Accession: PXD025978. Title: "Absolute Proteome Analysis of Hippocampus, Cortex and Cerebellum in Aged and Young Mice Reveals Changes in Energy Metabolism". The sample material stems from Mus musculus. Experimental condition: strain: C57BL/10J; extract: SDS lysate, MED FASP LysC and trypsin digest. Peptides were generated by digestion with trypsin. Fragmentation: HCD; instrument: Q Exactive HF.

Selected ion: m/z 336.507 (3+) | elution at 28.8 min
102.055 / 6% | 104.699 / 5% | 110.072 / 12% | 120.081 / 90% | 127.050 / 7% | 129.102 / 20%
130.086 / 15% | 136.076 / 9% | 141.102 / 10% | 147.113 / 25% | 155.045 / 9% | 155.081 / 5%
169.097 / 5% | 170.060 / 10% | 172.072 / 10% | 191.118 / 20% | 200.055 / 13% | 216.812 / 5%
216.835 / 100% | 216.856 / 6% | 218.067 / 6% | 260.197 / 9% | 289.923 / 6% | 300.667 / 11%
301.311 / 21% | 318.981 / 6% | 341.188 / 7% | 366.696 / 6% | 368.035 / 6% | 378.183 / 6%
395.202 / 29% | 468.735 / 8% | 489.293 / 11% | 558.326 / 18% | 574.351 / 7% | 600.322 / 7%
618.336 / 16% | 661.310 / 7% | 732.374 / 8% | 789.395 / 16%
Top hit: AFGNEWRK
How sure: 99%
PTMs: none
Molecular formula: C46H66N14O12
Monoisotopic mass: 1006.4985 Da
Explained intensity: 50%
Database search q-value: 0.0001
Protein's organism: Mus musculus
Order not fixed by the main ion series: W6-R7
Interpreted peaks: 102.055 (immonium E), 120.081 (immonium F), 129.102 (y1-H2O), 130.086 (y1-NH3), 147.113 (y1), 172.072 (internal GN), 191.118 (a2), 300.667 (y4-H2O++), 366.696 (y5++), 395.202 (y6++), 468.735 (y7++), 489.293 (y3), 600.322 (y4-H2O), 618.336 (y4), 732.374 (y5), 789.395 (y6)